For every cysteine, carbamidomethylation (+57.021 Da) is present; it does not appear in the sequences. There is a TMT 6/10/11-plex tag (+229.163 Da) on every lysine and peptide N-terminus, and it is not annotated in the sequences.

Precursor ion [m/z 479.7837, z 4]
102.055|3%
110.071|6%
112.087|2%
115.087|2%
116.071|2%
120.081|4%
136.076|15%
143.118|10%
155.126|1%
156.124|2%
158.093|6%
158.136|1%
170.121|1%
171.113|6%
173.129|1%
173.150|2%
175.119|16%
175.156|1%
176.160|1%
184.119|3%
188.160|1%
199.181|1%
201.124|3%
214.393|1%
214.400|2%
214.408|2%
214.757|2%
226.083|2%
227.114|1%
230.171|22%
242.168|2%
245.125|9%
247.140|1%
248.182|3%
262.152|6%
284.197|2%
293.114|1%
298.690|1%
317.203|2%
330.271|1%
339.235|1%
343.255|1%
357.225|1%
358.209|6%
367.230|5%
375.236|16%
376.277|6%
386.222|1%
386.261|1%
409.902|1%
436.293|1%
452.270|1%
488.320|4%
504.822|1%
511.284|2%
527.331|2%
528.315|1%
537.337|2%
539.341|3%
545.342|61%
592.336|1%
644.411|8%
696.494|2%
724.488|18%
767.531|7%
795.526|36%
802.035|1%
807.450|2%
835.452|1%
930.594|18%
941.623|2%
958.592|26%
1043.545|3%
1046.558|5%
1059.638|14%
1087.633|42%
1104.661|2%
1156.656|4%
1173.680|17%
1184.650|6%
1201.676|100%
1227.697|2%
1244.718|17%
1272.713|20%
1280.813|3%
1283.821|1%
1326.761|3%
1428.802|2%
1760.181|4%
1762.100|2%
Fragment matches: 175.119 -> y(1), 262.152 -> y(2), 375.236 -> y(3), 488.320 -> y(4), 545.342 -> y(5), 644.411 -> y(6), 367.230 -> b(1), 184.119 -> b(1)^2, 724.488 -> b(2), 242.168 -> b(2)^3, 795.526 -> b(3), 958.592 -> b(4), 1087.633 -> b(5), 1201.676 -> b(6), 1272.713 -> b(7), 1428.802 -> b(9), 158.093 -> y(1)-NH3, 245.125 -> y(2)-NH3, 357.225 -> y(3)-H2O, 358.209 -> y(3)-NH3, 527.331 -> y(5)-H2O, 528.315 -> y(5)-NH3, 1184.650 -> b(6)-NH3, 592.336 -> b(6)-H2O^2, 339.235 -> a(1), 696.494 -> a(2), 767.531 -> a(3), 930.594 -> a(4), 1059.638 -> a(5), 1173.680 -> a(6), 1244.718 -> a(7), 143.118 -> AV-CO internal, 171.113 -> AV internal, 173.129 -> LS-CO internal, 201.124 -> LS internal, 284.197 -> GIL internal, 293.114 -> YE internal, 102.055 -> Imm-E, 110.071 -> Imm-H, 112.087 -> Imm-R-NH3, 136.076 -> Imm-Y, 230.171 -> tag ion
Suggested sequence: HKAYENAVGILSR [firm, 99%]
Modified residues: only the fixed ones | Calculated monoisotopic mass: 1915.1045 Da | Matched intensity: 85% | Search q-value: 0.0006 | Protein match: Golgin subfamily A member 3 (GOLGA3, Q08378) | Residues: 996-1008 | Stretches of unproven order: none

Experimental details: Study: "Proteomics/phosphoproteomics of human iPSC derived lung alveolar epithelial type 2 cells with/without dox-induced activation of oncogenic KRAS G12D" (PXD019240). The material is from Homo sapiens. Sample conditions: strain: iPSC line with NKX2-1 GFP and SFTPC tdTomato reporters; material: iPSC-derived alveolar epithelial type 2 cells; genotype: doxycycline-inducible KRAS G12D in AAVS1; extract: whole proteome; tmt mix: doxycycline vs vehicle. Digestion enzyme: trypsin. The mass spectrometer used for acquisition was Q Exactive HF-X. Multiply charged fragments may be listed at their singly charged m/z, since the data were charge-deconvoluted.